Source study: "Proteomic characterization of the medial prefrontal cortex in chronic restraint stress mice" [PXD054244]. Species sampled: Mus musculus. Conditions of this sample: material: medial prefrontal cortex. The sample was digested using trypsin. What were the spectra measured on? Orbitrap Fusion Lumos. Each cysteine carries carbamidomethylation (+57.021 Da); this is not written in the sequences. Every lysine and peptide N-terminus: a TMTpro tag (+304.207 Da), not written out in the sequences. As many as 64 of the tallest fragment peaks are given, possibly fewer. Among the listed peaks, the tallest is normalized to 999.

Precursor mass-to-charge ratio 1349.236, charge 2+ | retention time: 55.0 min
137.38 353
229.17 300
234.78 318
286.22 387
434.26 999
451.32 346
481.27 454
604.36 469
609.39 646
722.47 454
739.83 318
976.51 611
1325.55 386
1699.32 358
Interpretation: EIGWADVGGWTGQGGSILGTK
Match confidence: 0.90
Theoretical neutral mass: 2696.4419 Da
Neutral mass: 2696.457 Da
Peak annotations:
- y1, 451.32
- y3, 609.39
- y4, 722.47
- b1, 434.26
- b3, 604.36
- b6, 976.51